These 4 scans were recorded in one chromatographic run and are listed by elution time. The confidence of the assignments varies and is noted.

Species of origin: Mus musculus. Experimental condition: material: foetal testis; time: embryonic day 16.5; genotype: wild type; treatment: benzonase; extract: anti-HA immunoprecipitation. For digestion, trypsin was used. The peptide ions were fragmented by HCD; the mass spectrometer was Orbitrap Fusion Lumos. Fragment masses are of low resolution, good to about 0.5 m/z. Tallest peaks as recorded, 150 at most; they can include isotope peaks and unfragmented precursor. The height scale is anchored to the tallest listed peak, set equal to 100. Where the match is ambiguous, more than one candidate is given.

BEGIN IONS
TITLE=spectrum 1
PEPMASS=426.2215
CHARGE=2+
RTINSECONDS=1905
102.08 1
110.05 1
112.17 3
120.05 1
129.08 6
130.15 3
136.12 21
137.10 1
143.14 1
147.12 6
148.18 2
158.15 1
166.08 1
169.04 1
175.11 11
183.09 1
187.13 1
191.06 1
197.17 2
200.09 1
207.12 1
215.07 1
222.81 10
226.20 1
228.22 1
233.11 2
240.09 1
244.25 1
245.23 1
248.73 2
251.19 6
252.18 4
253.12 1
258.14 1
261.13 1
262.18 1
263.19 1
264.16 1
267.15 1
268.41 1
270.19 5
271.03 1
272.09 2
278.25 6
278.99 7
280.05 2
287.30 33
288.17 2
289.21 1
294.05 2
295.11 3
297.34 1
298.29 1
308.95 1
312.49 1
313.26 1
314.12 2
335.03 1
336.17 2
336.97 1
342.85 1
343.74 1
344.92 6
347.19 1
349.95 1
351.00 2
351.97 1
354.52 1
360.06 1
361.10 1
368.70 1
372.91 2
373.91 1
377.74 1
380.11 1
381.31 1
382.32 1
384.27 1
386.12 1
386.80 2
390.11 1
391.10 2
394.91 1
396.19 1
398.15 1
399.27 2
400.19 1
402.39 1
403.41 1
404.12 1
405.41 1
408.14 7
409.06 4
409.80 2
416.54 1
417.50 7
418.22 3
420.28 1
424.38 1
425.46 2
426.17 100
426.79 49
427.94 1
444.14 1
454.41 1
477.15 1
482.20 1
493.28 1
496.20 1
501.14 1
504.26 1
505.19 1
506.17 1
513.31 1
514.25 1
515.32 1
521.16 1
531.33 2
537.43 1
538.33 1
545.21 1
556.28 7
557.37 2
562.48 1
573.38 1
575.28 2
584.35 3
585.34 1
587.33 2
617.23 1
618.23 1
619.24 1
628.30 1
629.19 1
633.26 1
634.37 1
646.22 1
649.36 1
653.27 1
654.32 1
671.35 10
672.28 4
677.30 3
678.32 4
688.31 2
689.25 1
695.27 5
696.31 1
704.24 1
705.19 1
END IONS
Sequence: none found
Neutral mass: 850.428 Da

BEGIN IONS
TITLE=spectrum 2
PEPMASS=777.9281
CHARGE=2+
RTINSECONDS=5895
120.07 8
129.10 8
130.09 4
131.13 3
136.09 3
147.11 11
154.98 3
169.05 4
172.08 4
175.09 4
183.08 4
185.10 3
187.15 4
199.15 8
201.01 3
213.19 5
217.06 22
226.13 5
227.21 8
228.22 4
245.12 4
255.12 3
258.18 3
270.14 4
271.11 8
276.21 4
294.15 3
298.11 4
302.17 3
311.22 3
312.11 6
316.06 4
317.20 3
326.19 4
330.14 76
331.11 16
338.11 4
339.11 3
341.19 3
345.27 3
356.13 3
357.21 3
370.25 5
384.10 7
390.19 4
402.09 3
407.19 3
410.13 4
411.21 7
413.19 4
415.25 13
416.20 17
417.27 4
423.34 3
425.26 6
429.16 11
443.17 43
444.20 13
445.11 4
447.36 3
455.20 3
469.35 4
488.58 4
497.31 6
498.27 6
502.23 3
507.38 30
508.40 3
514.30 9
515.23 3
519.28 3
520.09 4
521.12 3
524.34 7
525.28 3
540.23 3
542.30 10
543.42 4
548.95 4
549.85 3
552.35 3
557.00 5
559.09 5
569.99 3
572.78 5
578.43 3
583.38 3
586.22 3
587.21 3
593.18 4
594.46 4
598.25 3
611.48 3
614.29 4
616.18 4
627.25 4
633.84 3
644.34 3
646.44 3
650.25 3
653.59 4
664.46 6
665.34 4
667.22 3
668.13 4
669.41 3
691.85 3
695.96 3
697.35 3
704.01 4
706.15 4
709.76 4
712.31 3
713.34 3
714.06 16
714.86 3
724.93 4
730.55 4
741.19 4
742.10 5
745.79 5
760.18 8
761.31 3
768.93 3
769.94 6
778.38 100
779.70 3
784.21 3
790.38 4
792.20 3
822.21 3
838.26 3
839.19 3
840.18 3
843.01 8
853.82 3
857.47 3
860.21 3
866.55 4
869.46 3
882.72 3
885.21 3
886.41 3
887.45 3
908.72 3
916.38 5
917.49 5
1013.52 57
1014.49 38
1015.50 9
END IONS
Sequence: SELLVPGSQLDLGAR (0.90)
Monoisotopic mass: 1553.8413 Da; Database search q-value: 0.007; Organism: Mus musculus; Neutral mass: 1553.842 Da; Residues the ladder does not order: S1-E2, P6-Q9, L10-D11, L12-A14
Marked peaks: y_1 175.09, b_2-H2O 199.15, b_2 217.06, a_3 302.17, b_3-H2O 312.11, b_3 330.14, a_4 415.25, y_4 416.20, y_4 M+1 417.27, b_4-H2O 425.26, b_4 443.17, b_4 M+1 444.20, y_10-H2O(2+) 498.27, y_10(2+) 507.38, a_5 514.30, b_5-H2O 524.34, b_5-H2O M+1 525.28, b_5 542.30, b_5 M+1 543.42, y_6 644.34, y_10 1013.52, y_10 M+1 1014.49

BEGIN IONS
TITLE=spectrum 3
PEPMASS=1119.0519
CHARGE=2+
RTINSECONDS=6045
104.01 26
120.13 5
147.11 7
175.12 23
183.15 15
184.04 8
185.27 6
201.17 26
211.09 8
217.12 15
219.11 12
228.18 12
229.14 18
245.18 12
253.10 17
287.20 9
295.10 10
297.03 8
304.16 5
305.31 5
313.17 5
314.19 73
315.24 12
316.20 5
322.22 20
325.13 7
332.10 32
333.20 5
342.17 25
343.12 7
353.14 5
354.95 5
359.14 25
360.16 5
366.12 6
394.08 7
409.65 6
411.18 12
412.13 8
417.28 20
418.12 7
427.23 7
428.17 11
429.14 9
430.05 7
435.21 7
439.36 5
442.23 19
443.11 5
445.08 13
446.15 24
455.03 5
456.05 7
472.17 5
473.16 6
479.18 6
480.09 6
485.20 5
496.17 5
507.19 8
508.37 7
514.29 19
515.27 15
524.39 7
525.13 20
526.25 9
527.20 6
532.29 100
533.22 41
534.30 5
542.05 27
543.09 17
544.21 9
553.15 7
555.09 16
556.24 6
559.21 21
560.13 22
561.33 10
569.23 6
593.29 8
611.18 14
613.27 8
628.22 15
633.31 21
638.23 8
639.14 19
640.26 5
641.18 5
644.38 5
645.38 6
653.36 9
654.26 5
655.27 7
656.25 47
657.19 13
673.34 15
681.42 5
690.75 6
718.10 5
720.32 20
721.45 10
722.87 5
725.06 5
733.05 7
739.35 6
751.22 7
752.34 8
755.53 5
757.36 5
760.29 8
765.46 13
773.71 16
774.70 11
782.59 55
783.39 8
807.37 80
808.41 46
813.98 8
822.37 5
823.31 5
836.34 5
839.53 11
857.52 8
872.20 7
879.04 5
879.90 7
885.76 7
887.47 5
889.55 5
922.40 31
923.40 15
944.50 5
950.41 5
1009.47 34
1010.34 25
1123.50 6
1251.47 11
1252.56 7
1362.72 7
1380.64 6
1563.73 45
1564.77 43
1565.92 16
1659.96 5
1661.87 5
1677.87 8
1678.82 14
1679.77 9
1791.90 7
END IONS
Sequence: no reliable match
Neutral mass: 2236.089 Da

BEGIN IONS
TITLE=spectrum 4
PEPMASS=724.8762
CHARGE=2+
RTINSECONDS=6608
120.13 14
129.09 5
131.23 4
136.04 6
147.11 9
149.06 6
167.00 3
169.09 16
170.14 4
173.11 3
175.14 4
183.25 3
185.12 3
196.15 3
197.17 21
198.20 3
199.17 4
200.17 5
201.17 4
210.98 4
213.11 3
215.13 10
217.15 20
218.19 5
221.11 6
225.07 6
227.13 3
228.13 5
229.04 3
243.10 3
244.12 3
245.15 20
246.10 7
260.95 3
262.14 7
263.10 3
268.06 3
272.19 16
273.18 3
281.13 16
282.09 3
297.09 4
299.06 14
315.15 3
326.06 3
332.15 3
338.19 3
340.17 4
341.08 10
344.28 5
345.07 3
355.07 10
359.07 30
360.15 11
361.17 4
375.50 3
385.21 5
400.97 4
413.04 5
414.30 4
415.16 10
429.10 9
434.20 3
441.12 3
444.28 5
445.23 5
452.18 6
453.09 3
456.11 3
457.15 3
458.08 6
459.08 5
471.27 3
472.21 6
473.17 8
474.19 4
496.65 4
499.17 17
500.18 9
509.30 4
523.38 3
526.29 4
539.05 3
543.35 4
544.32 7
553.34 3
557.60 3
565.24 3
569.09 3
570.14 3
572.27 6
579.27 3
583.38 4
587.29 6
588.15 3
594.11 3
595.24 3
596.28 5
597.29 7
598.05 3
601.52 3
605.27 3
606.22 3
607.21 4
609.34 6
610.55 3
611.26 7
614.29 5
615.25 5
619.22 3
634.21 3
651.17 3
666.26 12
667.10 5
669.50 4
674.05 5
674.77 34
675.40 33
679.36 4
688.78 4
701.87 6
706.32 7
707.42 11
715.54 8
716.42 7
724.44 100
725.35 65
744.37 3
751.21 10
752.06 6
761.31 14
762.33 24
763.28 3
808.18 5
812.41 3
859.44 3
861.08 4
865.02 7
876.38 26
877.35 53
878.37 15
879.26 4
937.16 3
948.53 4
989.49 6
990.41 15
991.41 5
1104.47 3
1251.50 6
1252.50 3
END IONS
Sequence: unidentified
Neutral mass: 1447.738 Da